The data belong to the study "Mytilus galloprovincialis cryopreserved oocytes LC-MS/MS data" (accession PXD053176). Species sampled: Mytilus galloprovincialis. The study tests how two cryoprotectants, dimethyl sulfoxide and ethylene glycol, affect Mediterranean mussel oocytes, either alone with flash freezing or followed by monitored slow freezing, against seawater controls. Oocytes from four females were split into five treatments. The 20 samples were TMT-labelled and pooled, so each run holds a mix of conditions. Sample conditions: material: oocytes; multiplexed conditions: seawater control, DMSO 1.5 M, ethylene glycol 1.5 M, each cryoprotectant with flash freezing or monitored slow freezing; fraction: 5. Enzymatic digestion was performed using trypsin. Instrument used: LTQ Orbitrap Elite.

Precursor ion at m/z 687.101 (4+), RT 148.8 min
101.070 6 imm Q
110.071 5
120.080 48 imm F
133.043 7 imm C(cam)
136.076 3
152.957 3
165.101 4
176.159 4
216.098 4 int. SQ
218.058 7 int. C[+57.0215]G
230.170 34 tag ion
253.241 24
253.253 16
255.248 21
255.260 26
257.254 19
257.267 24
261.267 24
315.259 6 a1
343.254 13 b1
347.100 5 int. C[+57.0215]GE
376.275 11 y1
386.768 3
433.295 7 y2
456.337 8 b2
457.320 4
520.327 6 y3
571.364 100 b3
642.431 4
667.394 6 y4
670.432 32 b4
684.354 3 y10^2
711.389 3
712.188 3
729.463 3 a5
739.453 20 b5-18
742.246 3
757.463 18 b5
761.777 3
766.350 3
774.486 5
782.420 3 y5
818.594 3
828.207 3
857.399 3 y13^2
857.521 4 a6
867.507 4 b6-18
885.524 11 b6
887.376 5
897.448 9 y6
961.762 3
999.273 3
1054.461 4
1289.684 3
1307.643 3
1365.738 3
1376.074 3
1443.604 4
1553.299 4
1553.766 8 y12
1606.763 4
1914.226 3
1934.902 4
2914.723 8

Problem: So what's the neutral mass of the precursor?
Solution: 2744.375 Da, calculated as (m/z − 1.00728) × 4.

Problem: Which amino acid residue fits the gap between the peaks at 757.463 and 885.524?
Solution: The spacing comes out at 128.061. That corresponds to glutamine (Q), residue mass 128.059.

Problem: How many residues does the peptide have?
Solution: 20 residues long.

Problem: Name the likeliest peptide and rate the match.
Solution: [+229.1629]-ILDVSQFC[+57.0215]GEISNRDDFSGK[+229.1629] (0.99)

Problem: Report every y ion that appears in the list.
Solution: y1, y2, y3, y4, y5, y6, y10, y12 and y13.

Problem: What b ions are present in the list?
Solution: b1, b2, b3, b4, b5 and b6.

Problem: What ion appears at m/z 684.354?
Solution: That's y10^2 at m/z 684.354, in other words the last 10 residues (ISNRDDFSGK), charge 2+.